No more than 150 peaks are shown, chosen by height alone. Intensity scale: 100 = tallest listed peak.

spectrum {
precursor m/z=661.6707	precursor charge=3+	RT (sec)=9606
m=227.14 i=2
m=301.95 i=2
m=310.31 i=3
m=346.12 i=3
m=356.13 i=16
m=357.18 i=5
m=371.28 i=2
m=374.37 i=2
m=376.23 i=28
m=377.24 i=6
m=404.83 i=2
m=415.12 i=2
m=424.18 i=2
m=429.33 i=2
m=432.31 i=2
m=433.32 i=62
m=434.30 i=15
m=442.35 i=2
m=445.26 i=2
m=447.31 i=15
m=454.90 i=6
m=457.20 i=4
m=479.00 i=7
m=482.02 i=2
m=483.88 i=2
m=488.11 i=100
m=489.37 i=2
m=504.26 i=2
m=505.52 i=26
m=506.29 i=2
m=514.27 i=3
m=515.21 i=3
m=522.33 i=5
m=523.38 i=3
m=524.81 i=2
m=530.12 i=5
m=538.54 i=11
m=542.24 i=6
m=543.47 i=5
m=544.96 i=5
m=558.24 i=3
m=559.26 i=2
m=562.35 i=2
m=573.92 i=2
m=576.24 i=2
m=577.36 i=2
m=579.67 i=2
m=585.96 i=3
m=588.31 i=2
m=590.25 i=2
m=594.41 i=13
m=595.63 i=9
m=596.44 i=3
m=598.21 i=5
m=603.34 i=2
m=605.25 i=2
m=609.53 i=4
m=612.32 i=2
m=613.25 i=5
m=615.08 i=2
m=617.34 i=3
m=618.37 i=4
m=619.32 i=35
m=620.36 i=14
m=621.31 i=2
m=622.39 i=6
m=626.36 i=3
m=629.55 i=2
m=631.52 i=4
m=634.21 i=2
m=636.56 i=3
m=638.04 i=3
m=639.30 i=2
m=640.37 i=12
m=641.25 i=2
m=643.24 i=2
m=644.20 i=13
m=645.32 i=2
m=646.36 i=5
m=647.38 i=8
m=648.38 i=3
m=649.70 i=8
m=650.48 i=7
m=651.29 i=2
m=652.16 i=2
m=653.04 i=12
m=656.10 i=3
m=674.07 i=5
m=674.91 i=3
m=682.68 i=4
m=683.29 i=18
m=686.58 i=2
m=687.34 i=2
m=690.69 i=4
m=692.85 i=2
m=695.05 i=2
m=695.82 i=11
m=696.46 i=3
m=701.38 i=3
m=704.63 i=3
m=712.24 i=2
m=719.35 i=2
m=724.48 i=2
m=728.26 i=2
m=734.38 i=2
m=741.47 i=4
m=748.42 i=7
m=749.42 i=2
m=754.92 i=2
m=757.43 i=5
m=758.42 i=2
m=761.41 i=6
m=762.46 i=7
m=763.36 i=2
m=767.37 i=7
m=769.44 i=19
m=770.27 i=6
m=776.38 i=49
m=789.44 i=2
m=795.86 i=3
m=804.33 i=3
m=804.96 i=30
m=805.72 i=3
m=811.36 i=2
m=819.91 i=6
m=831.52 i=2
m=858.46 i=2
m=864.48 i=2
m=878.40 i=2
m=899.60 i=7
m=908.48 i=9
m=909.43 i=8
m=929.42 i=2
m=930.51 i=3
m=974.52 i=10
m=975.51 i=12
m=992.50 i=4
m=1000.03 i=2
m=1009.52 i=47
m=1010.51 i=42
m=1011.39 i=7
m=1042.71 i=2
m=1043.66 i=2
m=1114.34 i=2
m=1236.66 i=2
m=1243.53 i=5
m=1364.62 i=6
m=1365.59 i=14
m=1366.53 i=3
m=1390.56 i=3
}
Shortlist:
- [TMT6plex]-DVAMDFTPEEWGK[TMT6plex]: near certain, 99%
Intensity explained: 40%
Cleavages seen: 9 of 12
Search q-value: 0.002
Protein: Zinc finger protein 286A (ZNF286A, Q9HBT8)
Location: 49-61
Order not shown by the fragments: V2-M4, P8-E9
Ion assignments:
- y1, 376.23
- y2, 433.32
- y3, 619.32
- y4, 748.42
- y6, 974.52
- y6++, 488.11
- y7++, 538.54
- y12++, 819.91
- b4, 646.36
- b5, 761.41
- b6, 908.48
- b7, 1009.52
- b7++, 505.52
- b10, 1364.62
- b10++, 683.29
- y1 isotope, 377.24
- y2 isotope, 434.30
- y3 isotope, 620.36
- y4 isotope, 749.42

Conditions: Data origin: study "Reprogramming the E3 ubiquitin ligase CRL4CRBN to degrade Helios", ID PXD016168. The sample was obtained from Homo sapiens. Sample details: run type: fraction series; strain: Jurkat; material: cells; health: T-cell acute lymphoblastic leukemia cell line; time: 4 hours; tmt channels: vehicle (DMSO) x3, ALV1 1 µM, ALV2 1 µM; fraction: 9. Digestion of the proteins employed trypsin. Note that the data were acquired on Orbitrap Fusion Lumos with CID fragmentation. MS2 resolution: low (0.5 m/z tolerance).